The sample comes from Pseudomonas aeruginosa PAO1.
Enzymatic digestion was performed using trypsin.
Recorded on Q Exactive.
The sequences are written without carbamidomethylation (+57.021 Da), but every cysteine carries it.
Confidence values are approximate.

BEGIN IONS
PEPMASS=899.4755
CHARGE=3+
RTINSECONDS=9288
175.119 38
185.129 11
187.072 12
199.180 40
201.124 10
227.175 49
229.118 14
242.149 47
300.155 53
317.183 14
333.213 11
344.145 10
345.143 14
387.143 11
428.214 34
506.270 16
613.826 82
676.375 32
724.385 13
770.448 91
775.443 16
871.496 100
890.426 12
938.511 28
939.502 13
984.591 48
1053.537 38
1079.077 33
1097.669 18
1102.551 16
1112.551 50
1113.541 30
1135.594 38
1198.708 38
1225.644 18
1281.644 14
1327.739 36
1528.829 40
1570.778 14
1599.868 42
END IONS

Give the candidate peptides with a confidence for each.
ADLQIDDLNVASNETLITPEQLKR
Confidence: confident

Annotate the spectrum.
{"175.119": "y1", "770.448": "y6", "871.496": "y7", "984.591": "y8", "1097.669": "y9", "1198.708": "y10", "1327.739": "y11", "1528.829": "y13", "1599.868": "y14", "187.072": "b2", "300.155": "b3", "428.214": "b4", "199.180": "internal LI-CO", "201.124": "internal DL-CO", "227.175": "internal LI", "229.118": "internal DL", "242.149": "internal LQ", "344.145": "internal IDD"}

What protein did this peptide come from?
Phospho-2-dehydro-3-deoxyheptonate aldolase (PA1750, Q9I2Y7), residues 2 to 25.

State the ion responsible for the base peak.
Assignment for m/z 871.496: y7, i.e. the last 7 residues (TPEQLKR), charge 1+.